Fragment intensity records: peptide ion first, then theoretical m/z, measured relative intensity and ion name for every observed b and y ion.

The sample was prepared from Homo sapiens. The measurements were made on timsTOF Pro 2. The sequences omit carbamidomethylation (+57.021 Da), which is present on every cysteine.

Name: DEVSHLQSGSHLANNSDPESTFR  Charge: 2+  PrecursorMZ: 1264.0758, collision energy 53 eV
[
  1350.628	82% y12
  1052.464	75% y9
  896.411	82% b8
  851.389	78% y7
  809.379	20% b7
  736.362	64% y6
  681.320	100% b6
  568.236	11% b5
]

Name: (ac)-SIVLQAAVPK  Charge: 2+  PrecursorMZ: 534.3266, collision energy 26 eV
[
  921.540	28% b9
  726.451	100% y7
  725.419	30% b7
  654.382	31% b6
  583.345	38% b5
  485.308	62% y5
  414.271	36% y4
  343.234	42% y3
  342.202	21% b3
  243.134	28% b2
]

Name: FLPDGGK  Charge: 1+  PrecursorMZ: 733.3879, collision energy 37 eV
[
  587.282	22% b6
  586.320	79% y6
  473.239	100% b4
  473.235	74% y5
  261.160	69% b2
  261.156	85% y3
]

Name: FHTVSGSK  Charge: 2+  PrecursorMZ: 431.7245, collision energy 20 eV
[
  716.336	4% b7
  715.373	17% y7
  629.304	28% b6
  578.314	100% y6
  485.251	27% b4
  477.267	24% y5
  386.182	33% b3
  378.198	20% y4
  285.135	57% b2
  234.145	31% y2
]

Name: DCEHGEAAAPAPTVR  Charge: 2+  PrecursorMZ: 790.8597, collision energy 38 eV
[
  1039.553	60% y11
  982.532	28% y10
  941.342	41% b9
  870.305	56% b8
  853.489	45% y9
  799.268	54% b7
  782.452	47% y8
  728.230	67% b6
  711.415	67% y7
  640.378	76% y6
  599.188	74% b5
  542.166	100% b4
  405.107	46% b3
]